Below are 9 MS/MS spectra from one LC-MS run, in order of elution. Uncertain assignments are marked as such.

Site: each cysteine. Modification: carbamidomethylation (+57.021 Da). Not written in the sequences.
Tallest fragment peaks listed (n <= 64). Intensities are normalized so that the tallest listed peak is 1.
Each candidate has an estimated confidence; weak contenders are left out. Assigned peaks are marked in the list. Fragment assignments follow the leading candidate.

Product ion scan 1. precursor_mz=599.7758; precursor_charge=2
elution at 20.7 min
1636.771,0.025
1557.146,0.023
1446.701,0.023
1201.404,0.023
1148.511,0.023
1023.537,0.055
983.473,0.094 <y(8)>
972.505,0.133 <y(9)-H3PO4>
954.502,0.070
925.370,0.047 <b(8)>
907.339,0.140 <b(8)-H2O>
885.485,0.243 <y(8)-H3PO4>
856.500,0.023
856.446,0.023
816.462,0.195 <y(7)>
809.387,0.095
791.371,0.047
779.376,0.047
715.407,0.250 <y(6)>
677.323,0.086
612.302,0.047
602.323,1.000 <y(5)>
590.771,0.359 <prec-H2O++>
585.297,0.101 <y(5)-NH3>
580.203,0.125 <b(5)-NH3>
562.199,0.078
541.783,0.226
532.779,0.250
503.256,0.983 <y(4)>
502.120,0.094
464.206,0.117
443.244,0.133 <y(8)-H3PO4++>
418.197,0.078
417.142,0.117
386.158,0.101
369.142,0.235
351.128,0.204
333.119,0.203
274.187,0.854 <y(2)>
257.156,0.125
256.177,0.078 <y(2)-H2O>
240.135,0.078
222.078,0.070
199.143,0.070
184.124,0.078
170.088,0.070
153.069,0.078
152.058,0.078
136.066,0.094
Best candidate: QSS(ph)TLVNDVR
Match confidence: highly likely, 95%
Modifications: phosphorylation on S3; Matched intensity: 61%; Order not shown by the fragments: Q1-S2, N7-D8, V9-R10

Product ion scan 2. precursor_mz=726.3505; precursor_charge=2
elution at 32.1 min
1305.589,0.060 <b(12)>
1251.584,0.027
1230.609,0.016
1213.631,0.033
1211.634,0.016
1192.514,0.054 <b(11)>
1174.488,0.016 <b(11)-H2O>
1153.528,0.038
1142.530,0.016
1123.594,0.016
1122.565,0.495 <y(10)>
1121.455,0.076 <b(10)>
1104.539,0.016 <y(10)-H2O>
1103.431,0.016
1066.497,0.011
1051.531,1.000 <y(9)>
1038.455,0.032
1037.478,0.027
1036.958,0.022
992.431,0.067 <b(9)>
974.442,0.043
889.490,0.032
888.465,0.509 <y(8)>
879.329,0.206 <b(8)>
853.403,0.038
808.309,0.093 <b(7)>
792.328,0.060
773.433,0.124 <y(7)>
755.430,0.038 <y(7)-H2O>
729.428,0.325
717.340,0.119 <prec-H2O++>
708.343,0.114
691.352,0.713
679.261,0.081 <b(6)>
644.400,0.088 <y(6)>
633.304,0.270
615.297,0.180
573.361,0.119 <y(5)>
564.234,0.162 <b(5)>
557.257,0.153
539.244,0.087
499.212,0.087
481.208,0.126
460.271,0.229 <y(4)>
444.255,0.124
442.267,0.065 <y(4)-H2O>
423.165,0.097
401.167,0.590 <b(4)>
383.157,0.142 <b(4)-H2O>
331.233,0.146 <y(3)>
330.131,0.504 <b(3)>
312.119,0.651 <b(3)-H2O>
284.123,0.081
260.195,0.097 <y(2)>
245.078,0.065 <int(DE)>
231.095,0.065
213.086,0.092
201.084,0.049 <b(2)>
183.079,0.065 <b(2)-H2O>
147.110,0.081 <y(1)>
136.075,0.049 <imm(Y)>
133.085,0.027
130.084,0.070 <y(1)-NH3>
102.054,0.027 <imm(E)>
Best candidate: (ac)-GTEAYDEAIEALK
Match confidence: almost certain, 99%
Modifications: acetylation on the N-terminus; Matched intensity: 67%; Order not shown by the fragments: G1-T2

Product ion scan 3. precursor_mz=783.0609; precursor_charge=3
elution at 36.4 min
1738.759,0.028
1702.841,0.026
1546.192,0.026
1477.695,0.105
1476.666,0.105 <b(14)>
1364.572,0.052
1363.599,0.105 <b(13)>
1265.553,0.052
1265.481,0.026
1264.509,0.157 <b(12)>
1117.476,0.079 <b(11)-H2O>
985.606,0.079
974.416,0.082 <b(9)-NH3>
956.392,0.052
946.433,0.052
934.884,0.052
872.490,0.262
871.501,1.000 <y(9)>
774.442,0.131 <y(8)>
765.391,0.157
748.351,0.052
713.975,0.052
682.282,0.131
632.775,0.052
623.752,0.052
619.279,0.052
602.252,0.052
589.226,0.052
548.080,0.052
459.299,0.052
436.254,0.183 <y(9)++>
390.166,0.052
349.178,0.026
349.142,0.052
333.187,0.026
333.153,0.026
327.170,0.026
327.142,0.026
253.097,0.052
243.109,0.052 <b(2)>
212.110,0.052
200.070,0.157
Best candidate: NQFPGANDFGSEVIPGATSLGLR
Match confidence: about even, 60%

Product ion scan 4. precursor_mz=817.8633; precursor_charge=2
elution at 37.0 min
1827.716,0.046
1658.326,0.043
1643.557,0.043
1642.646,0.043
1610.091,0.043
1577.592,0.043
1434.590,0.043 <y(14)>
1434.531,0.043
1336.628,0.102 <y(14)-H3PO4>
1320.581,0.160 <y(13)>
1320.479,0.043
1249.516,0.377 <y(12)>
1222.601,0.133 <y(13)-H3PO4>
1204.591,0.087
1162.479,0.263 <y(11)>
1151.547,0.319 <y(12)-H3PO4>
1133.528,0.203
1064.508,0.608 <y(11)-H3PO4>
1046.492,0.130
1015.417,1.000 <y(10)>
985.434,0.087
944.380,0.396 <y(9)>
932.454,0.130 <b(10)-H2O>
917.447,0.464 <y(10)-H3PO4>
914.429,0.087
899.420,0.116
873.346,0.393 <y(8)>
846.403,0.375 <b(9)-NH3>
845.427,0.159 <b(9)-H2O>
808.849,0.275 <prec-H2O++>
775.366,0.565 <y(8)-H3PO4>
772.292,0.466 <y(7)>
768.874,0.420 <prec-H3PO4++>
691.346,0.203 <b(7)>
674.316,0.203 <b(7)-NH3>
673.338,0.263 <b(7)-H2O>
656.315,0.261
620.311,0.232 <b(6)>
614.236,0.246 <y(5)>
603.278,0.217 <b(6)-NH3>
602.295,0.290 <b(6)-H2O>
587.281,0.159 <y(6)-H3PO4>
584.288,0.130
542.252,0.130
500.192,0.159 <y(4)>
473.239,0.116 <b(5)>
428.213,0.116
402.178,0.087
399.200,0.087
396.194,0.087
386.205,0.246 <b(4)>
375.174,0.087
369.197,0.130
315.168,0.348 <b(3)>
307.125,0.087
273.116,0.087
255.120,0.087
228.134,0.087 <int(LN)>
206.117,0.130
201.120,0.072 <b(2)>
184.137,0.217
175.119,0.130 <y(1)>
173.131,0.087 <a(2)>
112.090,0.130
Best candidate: SLNASFAATSANSAS(ph)R
Match confidence: more likely than not, 75%
Competing matches: SLNASFAATSANS(ph)ASR (less likely, 20%)

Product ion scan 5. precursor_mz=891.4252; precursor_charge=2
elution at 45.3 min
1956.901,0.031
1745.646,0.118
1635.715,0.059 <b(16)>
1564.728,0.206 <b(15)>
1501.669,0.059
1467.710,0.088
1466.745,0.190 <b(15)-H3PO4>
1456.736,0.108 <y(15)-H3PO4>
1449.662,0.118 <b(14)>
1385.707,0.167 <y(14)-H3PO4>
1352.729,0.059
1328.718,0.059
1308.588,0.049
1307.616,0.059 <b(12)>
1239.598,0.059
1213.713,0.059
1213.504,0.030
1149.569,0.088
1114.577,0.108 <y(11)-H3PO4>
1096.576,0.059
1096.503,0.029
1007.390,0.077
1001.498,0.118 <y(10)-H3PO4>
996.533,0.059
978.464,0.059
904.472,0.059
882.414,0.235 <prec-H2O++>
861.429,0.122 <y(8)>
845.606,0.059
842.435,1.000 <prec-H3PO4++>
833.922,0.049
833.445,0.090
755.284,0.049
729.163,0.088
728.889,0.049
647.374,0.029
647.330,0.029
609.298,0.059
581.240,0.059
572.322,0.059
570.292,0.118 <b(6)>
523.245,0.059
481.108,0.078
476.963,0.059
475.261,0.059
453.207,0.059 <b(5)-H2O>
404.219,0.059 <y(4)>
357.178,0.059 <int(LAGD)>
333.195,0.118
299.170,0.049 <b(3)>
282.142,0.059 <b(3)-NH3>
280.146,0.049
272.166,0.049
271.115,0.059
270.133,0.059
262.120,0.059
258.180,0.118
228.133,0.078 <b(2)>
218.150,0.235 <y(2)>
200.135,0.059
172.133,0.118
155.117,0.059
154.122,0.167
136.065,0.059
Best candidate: NLAGDVIGT(ph)RTEAADAK
Match confidence: more likely than not, 70%
Competing matches: NLAGDVIGTRT(ph)EAADAK (less likely, 30%)

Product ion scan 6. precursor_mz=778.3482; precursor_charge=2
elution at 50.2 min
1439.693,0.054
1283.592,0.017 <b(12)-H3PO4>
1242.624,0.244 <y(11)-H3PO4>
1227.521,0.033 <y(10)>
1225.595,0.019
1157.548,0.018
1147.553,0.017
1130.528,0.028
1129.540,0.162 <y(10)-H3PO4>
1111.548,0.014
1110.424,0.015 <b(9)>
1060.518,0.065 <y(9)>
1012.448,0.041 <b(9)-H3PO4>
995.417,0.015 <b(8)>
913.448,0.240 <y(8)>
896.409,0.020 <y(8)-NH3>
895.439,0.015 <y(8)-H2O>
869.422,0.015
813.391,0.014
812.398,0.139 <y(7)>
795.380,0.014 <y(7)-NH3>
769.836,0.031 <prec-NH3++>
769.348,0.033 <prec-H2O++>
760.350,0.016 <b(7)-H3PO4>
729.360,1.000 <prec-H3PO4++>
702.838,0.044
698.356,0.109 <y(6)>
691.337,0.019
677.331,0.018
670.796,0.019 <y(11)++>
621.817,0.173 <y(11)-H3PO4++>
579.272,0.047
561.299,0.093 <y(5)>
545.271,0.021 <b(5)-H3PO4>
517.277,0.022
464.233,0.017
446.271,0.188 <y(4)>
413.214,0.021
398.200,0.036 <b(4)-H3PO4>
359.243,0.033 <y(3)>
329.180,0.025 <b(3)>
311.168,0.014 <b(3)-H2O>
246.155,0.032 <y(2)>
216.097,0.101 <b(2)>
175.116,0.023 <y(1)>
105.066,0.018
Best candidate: SQLS(ph)FTNHDSLAR
Match confidence: almost certain, 99%
Modifications: phosphorylation on S4; Matched intensity: 89%; Order not shown by the fragments: S1-Q2

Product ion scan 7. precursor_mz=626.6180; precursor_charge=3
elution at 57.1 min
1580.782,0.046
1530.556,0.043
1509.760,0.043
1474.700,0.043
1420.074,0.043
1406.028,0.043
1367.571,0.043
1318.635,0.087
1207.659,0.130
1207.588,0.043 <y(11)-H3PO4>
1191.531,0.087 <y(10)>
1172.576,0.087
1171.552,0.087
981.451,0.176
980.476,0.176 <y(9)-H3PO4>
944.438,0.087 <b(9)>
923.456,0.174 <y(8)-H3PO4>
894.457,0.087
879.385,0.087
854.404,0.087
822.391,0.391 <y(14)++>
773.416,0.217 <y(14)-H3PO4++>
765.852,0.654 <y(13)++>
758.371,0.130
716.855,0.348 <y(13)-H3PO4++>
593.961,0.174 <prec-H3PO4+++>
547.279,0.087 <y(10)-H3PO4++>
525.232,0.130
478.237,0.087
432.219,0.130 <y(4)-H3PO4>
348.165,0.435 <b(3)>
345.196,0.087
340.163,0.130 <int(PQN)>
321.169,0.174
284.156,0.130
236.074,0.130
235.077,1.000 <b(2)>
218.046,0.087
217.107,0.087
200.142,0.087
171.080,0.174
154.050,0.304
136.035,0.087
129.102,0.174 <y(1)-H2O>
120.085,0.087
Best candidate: SM(ox)IPQNLGSFKEESS(ph)K
Match confidence: about even, 45%
Competing matches: SM(ox)IPQNLGSFKEES(ph)SK (about even, 40%)

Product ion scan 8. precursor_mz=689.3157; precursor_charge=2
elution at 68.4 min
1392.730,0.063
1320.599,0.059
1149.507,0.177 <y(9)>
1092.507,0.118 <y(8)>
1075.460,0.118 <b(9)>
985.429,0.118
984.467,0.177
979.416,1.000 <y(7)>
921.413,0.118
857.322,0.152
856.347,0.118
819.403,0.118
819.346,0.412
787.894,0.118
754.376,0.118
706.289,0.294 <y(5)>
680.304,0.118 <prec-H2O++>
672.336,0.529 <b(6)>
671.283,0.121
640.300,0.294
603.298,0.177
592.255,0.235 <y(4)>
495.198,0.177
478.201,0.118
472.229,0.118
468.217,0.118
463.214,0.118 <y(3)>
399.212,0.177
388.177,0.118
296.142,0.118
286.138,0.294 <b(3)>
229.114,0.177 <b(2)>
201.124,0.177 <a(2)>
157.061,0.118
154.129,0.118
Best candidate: DLGICLNECQR
Match confidence: almost certain, 99%
Modifications: only the fixed ones; Matched intensity: 50%; Organism: Arabidopsis thaliana; Order not shown by the fragments: D1-L2, C5-L6, Q10-R11

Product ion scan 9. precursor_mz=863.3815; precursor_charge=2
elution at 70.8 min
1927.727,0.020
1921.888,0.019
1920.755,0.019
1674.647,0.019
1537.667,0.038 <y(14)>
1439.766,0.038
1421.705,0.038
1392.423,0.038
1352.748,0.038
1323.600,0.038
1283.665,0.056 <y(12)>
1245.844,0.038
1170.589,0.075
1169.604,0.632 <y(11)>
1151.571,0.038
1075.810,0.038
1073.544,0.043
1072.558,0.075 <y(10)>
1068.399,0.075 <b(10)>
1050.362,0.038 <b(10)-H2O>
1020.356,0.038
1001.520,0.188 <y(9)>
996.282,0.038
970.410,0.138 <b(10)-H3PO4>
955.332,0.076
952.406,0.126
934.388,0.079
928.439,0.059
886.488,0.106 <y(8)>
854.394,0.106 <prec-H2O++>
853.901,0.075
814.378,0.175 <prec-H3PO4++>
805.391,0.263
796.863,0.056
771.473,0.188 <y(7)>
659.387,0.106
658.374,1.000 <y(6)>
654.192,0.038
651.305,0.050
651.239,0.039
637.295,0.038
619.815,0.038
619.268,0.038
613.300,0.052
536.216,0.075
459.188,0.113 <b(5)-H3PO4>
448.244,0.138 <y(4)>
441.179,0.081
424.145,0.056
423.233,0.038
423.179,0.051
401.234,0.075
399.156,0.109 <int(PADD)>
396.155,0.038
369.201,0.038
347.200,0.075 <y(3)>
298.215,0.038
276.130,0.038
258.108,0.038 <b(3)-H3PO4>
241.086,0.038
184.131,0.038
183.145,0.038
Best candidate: STS(ph)SNPADDIPLTEAK
Match confidence: less likely, 35%
Competing matches: S(ph)TSSNPADDIPLTEAK (less likely, 30%); STSS(ph)NPADDIPLTEAK (less likely, 20%); ST(ph)SSNPADDIPLTEAK (less likely, 15%)

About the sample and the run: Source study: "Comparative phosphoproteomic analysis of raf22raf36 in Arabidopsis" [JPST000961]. The sample was prepared from Arabidopsis thaliana. The study examines how the Raf-like kinases Raf36 and Raf22, which act downstream of SnRK2 kinases, shape abscisic acid (ABA) signalling in Arabidopsis. Phosphoproteomes of wild-type and raf22raf36-1 double mutant plants were compared to find proteins phosphorylated downstream of these kinases. Proteins were subjected to digestion with trypsin. The mass spectrometer used for acquisition was TripleTOF 5600.